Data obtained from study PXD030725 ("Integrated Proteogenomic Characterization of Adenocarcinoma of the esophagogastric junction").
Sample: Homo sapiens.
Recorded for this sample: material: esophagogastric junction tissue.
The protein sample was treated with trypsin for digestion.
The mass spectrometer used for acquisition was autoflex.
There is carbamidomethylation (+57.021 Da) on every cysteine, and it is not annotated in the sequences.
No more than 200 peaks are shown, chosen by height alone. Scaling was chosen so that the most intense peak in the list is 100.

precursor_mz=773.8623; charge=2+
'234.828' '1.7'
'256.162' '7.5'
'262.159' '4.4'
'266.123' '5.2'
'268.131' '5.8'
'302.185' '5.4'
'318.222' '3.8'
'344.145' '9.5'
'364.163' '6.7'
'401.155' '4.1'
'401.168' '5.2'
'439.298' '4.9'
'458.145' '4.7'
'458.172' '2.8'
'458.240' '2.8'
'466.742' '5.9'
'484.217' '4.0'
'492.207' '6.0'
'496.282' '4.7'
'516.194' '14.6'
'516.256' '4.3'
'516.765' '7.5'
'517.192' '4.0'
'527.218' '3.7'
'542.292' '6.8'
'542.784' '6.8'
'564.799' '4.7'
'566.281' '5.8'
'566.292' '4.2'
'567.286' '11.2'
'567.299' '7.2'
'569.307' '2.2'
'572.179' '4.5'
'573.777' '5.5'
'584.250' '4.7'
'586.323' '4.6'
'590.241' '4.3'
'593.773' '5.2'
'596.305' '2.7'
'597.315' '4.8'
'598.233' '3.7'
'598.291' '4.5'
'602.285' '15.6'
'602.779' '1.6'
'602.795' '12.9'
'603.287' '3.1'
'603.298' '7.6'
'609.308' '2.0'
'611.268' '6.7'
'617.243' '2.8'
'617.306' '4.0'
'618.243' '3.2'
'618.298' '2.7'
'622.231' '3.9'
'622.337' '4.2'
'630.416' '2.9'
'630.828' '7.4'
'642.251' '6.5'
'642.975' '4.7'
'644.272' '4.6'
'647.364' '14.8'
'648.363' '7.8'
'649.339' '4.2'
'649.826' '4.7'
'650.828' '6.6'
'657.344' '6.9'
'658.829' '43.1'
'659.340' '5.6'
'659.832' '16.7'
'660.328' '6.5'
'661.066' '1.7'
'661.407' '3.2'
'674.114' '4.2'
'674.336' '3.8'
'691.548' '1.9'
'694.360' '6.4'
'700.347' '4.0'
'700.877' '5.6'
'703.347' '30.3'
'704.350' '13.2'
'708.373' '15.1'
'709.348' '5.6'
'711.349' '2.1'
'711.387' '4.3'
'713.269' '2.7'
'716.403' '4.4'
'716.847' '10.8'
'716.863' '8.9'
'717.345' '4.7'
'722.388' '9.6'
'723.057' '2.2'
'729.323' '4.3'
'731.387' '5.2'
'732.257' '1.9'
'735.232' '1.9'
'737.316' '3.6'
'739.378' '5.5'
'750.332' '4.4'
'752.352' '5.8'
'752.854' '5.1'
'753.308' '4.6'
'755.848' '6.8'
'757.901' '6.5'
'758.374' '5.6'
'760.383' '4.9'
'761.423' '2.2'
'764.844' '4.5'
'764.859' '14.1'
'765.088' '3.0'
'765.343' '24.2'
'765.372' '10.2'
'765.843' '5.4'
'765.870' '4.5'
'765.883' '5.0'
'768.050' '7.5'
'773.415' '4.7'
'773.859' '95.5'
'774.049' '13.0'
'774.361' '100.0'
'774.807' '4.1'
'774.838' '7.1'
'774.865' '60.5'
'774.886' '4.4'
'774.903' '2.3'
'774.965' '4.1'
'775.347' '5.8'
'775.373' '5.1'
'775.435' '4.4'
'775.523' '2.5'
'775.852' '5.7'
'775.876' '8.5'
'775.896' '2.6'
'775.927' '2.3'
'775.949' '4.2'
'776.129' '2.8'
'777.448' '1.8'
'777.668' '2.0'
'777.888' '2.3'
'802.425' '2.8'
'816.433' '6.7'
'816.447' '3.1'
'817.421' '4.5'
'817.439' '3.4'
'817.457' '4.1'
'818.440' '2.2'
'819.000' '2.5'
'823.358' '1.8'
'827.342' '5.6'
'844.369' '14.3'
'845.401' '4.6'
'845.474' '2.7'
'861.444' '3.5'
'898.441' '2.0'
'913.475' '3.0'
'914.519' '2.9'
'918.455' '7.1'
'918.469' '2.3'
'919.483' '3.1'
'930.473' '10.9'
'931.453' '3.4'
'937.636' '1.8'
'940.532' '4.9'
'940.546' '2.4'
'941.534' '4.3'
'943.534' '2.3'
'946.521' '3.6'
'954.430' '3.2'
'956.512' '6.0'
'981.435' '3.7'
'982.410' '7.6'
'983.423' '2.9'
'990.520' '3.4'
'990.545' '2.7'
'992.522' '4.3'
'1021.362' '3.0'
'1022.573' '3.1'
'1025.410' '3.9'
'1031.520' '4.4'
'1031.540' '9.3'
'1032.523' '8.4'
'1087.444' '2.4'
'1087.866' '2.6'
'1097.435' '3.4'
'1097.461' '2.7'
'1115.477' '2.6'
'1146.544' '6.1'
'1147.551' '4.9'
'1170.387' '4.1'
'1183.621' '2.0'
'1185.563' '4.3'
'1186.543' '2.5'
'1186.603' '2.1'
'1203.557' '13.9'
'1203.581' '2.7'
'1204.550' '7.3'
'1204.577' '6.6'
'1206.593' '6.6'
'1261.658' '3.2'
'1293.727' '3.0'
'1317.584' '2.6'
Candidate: DDLGDTNLHDYLR (confident, 99%)
Share of listed intensity explained: 41% | Bonds covered: 8 of 12 | Precursor neutral mass: 1545.710 Da
Ion assignments: 566.292 (y4) | 703.347 (y5) | 816.433 (y6) | 930.473 (y7) | 1031.520 (y8) | 516.256 (y8^2) | 1146.544 (y9) | 573.777 (y9^2) | 1203.557 (y10) | 602.285 (y10^2) | 658.829 (y11^2) | 344.145 (b3) | 401.168 (b4) | 516.194 (b5) | 617.243 (b6) | 844.369 (b8) | 981.435 (b9) | 1185.563 (y10-H2O) | 1186.543 (y10-NH3) | 593.773 (y10-NH3^2) | 649.826 (y11-H2O^2) | 713.269 (b7-H2O) | 827.342 (b8-NH3) | 764.859 (prec-H2O^2) | 765.343 (prec-NH3^2) | 773.859 (prec^2) | 704.350 (y5 isotope) | 765.843 (prec-NH3^2 isotope) | 774.361 (prec^2 isotope) | 774.865 (prec^2 2nd isotope) | 817.439 (y6 isotope) | 818.440 (y6 2nd isotope) | 1147.551 (y9 isotope)